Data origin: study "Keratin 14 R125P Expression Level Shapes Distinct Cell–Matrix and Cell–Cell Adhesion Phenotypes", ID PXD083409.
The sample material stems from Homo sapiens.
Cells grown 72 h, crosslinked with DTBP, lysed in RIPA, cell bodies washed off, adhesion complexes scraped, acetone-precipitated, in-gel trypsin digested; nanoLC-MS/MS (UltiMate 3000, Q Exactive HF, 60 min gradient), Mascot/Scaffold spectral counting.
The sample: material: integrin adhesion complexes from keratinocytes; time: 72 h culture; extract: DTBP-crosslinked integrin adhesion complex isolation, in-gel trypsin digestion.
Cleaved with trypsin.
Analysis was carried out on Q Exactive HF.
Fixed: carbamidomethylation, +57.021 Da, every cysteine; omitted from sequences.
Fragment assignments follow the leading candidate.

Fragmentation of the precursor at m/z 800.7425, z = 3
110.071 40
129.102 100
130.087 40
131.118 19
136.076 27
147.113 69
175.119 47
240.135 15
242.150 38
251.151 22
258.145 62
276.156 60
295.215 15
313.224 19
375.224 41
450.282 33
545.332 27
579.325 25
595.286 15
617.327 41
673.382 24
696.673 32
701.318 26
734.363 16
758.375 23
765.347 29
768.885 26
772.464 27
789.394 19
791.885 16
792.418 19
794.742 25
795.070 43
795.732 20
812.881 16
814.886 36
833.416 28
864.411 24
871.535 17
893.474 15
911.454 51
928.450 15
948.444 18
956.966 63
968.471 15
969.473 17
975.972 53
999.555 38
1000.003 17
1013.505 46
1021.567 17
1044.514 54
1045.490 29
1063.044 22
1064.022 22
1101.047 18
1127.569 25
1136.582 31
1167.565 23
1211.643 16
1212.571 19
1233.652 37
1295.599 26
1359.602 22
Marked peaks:
147.113 y1
276.156 y2
375.224 y3
545.332 y5
673.382 y6
772.464 y7
871.535 y8
1136.582 y11
1233.652 y12
617.327 y12++
833.416 y18++
911.454 y20++
975.972 y21++
1044.514 y22++
696.673 y22+++
1101.047 y23++
734.363 y23+++
313.224 b3
450.282 b4
579.325 b5
1167.565 b13
701.318 b15++
765.347 b17++
814.886 b18++
864.411 b19++
928.450 b20++
956.966 b21++
1013.505 b22++
1063.044 b23++
1127.569 b24++
129.102 y1-H2O
130.087 y1-NH3
258.145 y2-H2O
295.215 b3-H2O
948.444 b21-NH3++
794.742 precursor-H2O+++
795.070 precursor-NH3+++
251.151 internal LH
110.071 H immonium
Match: KALHEGVGSGSGSPDGAVVQGLVEK plus a sodium ion in place of a proton (+21.982 Da), site not determined
Certainty: 0.90
From protein: Laminin subunit gamma-2 (LAMC2, Q13753) | Position in protein: 795-819